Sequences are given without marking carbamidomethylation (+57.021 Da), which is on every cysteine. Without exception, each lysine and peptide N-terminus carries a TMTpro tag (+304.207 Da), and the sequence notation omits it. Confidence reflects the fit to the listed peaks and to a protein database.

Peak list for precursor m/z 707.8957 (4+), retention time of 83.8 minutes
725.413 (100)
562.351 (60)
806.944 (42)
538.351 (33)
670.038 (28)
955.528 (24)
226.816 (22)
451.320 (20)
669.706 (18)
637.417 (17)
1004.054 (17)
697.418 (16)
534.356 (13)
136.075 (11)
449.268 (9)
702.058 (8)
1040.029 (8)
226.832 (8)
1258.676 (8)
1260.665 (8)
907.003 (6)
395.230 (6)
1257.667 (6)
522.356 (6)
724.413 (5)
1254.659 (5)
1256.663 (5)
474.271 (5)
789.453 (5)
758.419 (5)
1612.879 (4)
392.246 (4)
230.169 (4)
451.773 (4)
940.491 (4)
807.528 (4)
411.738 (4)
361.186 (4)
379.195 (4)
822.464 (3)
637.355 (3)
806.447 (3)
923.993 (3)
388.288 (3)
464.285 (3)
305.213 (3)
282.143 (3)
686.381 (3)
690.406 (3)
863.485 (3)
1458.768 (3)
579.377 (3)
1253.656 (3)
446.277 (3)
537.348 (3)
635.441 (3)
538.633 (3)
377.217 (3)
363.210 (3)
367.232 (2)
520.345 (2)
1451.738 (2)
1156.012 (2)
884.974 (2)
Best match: SGLYPPPSLPSGLGTEAAGIVSK + a sodium ion in place of a proton (+21.982 Da) (site open) 90%
Neutral mass: 2827.554 Da
Identified fragments:
136.075 imm(Y)
282.143 int PPS
305.213 cleaved tag
379.195 int PPPS
392.246 b1
395.230 int PPSL
449.268 b2
451.320 y1
520.345 y2-H2O
534.356 a3
538.351 y2
562.351 b3
637.417 y3
697.418 a4
725.413 b4
758.419 y13^2+
806.944 y14^2+
807.528 y5
822.464 b5
863.485 y15^2+
907.003 y16^2+
955.528 y17^2+
1004.054 y18^2+
1612.879 y14

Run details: Cleavage enzyme: trypsin. Instrument = Orbitrap Fusion Lumos.